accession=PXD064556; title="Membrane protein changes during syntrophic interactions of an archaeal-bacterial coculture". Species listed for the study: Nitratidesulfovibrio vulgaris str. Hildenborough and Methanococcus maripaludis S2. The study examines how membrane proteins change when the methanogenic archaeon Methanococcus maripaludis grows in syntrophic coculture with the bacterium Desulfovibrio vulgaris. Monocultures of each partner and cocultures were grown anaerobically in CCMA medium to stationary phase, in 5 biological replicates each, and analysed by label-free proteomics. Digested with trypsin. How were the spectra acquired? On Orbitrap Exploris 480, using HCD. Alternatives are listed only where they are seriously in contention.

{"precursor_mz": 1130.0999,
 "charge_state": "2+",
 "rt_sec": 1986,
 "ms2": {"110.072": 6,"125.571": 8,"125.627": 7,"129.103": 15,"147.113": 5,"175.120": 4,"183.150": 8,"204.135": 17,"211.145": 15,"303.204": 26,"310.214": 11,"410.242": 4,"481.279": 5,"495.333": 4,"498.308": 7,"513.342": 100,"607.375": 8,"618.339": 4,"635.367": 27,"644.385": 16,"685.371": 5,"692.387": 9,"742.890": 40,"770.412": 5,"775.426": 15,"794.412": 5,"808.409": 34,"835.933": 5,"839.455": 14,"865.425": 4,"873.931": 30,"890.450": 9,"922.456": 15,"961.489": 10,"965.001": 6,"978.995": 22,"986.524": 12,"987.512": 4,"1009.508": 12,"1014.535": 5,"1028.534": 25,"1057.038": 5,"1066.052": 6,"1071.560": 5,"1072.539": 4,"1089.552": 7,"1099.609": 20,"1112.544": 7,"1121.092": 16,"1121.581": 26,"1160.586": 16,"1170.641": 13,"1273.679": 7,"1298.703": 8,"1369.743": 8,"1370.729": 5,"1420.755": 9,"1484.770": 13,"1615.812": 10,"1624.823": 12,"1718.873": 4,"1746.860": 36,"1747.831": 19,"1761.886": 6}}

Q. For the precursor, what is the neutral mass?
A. From (m/z − 1.00728) × 2 we get 2258.185 Da.

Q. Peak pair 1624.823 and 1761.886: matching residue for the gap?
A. Here the gap is 137.063, a match for histidine (H) with its residue mass of 137.059.

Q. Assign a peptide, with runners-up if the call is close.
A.
1. KIANAHGFFIAQADMMPLVGK - very strong

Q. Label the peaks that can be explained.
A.
ion	m/z
y1	147.113
y2	204.135
y3	303.204
y5	513.342
y6	644.385
y7	775.426
y8	890.450
y9	961.489
y10	1089.552
y11	1160.586
y12	1273.679
y15	1624.823
y16	1761.886
y19(2+)	1009.508
y20(2+)	1066.052
b5	498.308
b6	635.367
b7	692.387
b8	839.455
b9	986.524
b10	1099.609
b11	1170.641
b12	1298.703
b13	1369.743
b13(2+)	685.371
b14	1484.770
b14(2+)	742.890
b15	1615.812
b15(2+)	808.409
b16	1746.860
b16(2+)	873.931
b17(2+)	922.456
b18(2+)	978.995
b19(2+)	1028.534
b20(2+)	1057.038
y1-H2O	129.103
b4-NH3	410.242
b5-NH3	481.279
b6-NH3	618.339
b16-NH3(2+)	865.425
precursor-H2O(2+)	1121.092
precursor-NH3(2+)	1121.581
internal PL-CO	183.150
internal PL	211.145
internal PLV	310.214
Imm-H	110.072

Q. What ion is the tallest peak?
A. m/z: 513.342 | Ion: y5 | Description: the last 5 residues (PLVGK), charge 1+

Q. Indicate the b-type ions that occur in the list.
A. b5, b6, b7, b8, b9, b10, b11, b12, b13, b14, b15, b16, b17, b18, b19 and b20.

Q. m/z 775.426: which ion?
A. mz=775.426; ion=y7; description=the last 7 residues (MMPLVGK), charge 1+

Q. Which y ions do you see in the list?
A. y1, y2, y3, y5, y6, y7, y8, y9, y10, y11, y12, y15, y16, y19 and y20.